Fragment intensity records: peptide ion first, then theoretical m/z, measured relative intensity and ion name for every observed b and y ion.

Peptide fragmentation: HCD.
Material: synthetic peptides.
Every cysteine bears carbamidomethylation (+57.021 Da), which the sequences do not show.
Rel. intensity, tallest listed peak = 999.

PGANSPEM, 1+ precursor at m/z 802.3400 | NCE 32
155.081 290 b2
226.119 440 b3
279.101 70 y2
340.162 619 b4
376.154 999 y3
427.194 889 b5
463.186 260 y4
524.246 80 b6
653.289 170 b7

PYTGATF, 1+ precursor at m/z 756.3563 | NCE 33
166.086 90 y1
261.123 999 b2
267.134 500 y2
362.171 639 b3
419.193 420 b4
490.230 470 b5
496.240 110 y5
591.277 150 b6
659.304 50 y6

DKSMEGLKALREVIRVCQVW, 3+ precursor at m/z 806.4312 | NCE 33
205.097 141 y1
244.129 294 b2
296.126 24 b5^2
304.166 24 y2
331.161 141 b3
462.202 47 b4
591.244 24 b5
672.864 12 y10^2
729.406 59 y11^2
764.924 71 y12^2
828.972 94 y13^2
885.514 71 y14^2
914.025 435 y15^2
960.508 12 y7
978.546 341 y16^2
1044.066 364 y17^2
1057.564 24 b18^2
1059.577 24 y8
1087.582 999 y18^2
1107.098 24 b19^2
1188.619 12 y9